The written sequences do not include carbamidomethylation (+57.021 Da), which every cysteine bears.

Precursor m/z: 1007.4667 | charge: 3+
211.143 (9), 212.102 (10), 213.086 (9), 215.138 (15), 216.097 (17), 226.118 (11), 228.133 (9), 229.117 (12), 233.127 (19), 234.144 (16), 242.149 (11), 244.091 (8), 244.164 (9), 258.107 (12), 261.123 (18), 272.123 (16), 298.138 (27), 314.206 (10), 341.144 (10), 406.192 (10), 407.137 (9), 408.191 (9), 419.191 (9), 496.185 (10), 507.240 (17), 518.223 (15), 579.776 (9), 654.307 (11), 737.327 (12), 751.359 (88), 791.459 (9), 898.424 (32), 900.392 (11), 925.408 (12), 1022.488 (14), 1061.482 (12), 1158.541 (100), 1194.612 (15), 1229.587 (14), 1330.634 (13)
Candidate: YCTALQYIDAFSQETAPYFPFTGDSK (90%)
Elemental formula: C139H194N30O44S
Precursor mass error: +6.5 ppm
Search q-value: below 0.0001
Order not fixed by the main ion series: Y1-A4, L5-Q6, I8-E14, G23-D24, S25-K26
Peaks accounted for:
211.143 9 n/a
212.102 10 n/a
213.086 9 n/a
215.138 15 n/a
216.097 17 internal-SQ
226.118 11 n/a
228.133 9 n/a
229.117 12 internal-ID
233.127 19 internal-PY-CO
234.144 16 y2
242.149 11 internal-LQ
244.091 8 n/a
244.164 9 n/a
258.107 12 internal-QE
261.123 18 internal-PY
272.123 16 n/a
298.138 27 n/a
314.206 10 n/a
341.144 10 n/a
406.192 10 y4
407.137 9 b3-H2O
408.191 9 internal-PYF
419.191 9 n/a
496.185 10 b4
507.240 17 y5
518.223 15 internal-PFTGD
579.776 9 y10^2+
654.307 11 y6
737.327 12 b6
751.359 88 y7
791.459 9 n/a
898.424 32 y8
900.392 11 b7
925.408 12 n/a
1022.488 14 n/a
1061.482 12 y9
1158.541 100 y10
1194.612 15 n/a
1229.587 14 y11
1330.634 13 y12

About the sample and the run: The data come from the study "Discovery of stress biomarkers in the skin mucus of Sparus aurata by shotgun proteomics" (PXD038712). Biological source: Sparus aurata. Conditions of this sample: material: skin mucus; treatment: hypoxia. Protease used: trypsin. Acquisition instrument: Q Exactive.